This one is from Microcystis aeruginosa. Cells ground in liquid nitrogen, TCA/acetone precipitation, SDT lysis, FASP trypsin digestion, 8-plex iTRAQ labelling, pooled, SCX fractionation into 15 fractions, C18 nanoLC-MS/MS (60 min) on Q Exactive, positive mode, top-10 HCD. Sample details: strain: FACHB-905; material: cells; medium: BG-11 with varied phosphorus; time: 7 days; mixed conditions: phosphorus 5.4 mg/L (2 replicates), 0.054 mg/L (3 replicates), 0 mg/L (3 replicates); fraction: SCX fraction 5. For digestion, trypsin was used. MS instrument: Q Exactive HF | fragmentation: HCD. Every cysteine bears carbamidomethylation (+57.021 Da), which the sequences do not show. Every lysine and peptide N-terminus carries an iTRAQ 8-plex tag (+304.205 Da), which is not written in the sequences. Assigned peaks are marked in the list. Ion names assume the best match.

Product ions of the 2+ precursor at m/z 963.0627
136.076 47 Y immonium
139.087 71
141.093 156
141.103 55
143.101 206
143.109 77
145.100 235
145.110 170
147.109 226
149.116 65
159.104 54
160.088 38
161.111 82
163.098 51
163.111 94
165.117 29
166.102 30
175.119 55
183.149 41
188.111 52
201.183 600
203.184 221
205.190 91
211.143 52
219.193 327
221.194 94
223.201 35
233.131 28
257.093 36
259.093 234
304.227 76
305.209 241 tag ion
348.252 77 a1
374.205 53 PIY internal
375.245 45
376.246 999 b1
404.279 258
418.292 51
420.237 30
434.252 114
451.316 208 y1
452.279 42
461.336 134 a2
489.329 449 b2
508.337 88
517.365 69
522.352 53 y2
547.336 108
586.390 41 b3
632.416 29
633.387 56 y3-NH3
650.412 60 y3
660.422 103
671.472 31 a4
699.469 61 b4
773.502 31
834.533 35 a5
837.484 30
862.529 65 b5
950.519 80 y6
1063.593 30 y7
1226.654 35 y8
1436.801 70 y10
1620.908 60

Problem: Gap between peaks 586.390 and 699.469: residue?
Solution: With a residue mass of 113.084, leucine or isoleucine (L/I) matches the gap of 113.079.

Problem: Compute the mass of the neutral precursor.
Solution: The m/z less the proton mass (1.00728), all multiplied by 2, is 1924.111 Da.

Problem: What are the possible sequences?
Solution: ALPIYIGQDQAK - 0.99